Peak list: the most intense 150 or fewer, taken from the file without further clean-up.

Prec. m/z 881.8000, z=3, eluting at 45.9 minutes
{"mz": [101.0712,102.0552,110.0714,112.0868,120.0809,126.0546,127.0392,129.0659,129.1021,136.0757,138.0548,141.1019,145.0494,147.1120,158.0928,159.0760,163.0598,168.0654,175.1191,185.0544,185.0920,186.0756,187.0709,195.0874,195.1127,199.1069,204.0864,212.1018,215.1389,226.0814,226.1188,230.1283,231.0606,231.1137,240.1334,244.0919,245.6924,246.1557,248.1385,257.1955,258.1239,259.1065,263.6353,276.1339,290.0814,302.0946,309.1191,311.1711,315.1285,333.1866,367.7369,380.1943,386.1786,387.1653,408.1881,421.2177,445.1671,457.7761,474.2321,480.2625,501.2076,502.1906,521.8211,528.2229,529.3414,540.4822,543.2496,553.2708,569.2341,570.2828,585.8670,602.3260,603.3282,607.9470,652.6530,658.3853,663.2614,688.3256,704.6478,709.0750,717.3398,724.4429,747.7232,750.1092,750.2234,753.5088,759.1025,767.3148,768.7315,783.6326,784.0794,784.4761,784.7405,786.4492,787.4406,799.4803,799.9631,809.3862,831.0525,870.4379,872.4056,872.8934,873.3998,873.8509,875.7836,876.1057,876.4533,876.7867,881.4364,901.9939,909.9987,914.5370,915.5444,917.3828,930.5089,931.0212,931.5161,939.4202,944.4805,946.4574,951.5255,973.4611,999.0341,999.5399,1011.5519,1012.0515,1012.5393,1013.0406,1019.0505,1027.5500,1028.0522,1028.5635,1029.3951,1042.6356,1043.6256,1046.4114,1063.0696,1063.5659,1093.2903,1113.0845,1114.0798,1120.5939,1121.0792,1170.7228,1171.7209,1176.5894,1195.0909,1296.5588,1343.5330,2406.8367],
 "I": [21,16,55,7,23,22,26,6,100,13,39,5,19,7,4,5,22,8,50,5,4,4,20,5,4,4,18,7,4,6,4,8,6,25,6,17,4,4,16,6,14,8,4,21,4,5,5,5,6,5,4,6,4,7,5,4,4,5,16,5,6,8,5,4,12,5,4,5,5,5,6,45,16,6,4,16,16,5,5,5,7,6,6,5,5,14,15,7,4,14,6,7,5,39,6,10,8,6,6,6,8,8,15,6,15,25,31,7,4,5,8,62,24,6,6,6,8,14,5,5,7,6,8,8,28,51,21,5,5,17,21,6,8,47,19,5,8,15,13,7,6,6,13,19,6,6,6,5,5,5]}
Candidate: QFQDAGHFDAENIKKKQEALVAR
How sure: highly likely
Mods: none
Monoisotopic mass: 2642.3565 Da
Intensity explained: 39%
Backbone bonds with an ion: 15 of 22
From protein: Spectrin alpha chain, non-erythrocytic 1 (SPTAN1, Q13813)
Protein positions: 743-765
Organism: Homo sapiens
Peak assignments: 101.0712 [a1] | 102.0552 [Imm-E] | 110.0714 [Imm-H] | 112.0868 [Imm-R-17] | 120.0809 [Imm-F] | 158.0928 [y1-17] | 175.1191 [y1] | 244.0919 [internal-DAG] | 246.1557 [y2] | 248.1385 [a2] | 258.1239 [b2-18] | 259.1065 [b2-17] | 276.1339 [b2] | 315.1285 [internal-QDA] | 386.1786 [b3-18] | 387.1653 [b3-17] | 457.7761 [y8^2] | 501.2076 [b4-18] | 502.1906 [b4-17] | 521.8211 [y9^2] | 529.3414 [y5] | 585.8670 [y10^2] | 658.3853 [y6] | 767.3148 [b7-17] | 786.4492 [y7] | 799.4803 [y14^2] | 875.7836 [prec-18^3] | 876.1057 [prec-17^3] | 914.5370 [y8] | 915.5444 [y8 M+1] | 930.5089 [y16^2] | 999.0341 [y17^2] | 999.5399 [y17^2 M+1] | 1019.0505 [y18-17^2] | 1027.5500 [y18^2] | 1028.0522 [y18^2 M+1] | 1029.3951 [b9-17] | 1042.6356 [y9] | 1046.4114 [b9] | 1063.0696 [y19^2] | 1063.5659 [y19^2 M+1] | 1120.5939 [y20^2] | 1170.7228 [y10] | 1171.7209 [y10 M+1] | 1343.5330 [b12-17]

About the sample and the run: The biological material was derived from Homo sapiens. Sample details: material: peripheral blood mononuclear cells; treatment: inflammatory stimulation; extract: nuclear proteins; method: Q Exactive LC-MS/MS. Protein digestion was performed with trypsin. Fragmentation: HCD.